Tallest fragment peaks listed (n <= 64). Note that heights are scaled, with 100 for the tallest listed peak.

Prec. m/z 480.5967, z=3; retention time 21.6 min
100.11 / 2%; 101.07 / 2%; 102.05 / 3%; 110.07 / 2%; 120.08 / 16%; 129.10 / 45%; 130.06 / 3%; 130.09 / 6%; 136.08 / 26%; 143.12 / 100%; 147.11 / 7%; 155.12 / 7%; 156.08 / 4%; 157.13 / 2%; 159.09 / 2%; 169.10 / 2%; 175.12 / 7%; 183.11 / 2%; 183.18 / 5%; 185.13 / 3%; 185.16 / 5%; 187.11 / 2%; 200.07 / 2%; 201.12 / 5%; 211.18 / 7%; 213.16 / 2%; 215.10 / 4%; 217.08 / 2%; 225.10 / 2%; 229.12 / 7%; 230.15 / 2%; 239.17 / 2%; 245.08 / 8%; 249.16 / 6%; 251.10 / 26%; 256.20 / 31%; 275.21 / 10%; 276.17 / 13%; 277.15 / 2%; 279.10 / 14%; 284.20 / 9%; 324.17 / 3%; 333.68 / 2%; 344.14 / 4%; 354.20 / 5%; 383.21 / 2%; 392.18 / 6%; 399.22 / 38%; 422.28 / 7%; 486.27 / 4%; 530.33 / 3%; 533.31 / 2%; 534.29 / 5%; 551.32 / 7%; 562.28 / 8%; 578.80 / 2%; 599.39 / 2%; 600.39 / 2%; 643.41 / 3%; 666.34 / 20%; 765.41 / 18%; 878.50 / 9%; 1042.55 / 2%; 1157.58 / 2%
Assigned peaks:
| m/z | ion |
|---|---|
| 102.05 | Imm-E |
| 120.08 | Imm-F |
| 129.10 | y1-H2O |
| 130.09 | y1-NH3 |
| 136.08 | Imm-Y |
| 143.12 | a1 |
| 147.11 | y1 |
| 185.16 | int LV-CO |
| 187.11 | int VD-CO |
| 201.12 | int ID-CO |
| 213.16 | int LV |
| 215.10 | int VD |
| 217.08 | int DE-CO |
| 229.12 | int ID |
| 245.08 | int DE |
| 251.10 | int DY-CO |
| 256.20 | a2 |
| 275.21 | y2 |
| 276.17 | int FK |
| 279.10 | int DY |
| 284.20 | b2 |
| 333.68 | y5++ |
| 344.14 | int VDE |
| 383.21 | y6++ |
| 392.18 | int IDY |
| 399.22 | b3 |
| 422.28 | y3 |
| 533.31 | y4-H2O |
| 534.29 | y4-NH3 |
| 551.32 | y4 |
| 562.28 | b4 |
| 578.80 | y9++ |
| 666.34 | y5 |
| 765.41 | y6 |
| 878.50 | y7 |
Proposed sequence: [Carbamidomethyl]-LIDYLVDEFKK
Certainty: 75%
Measured neutral mass: 1438.768 Da

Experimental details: Cleaved with trypsin. Peptides were fragmented with HCD and the spectra were recorded on Q Exactive HF.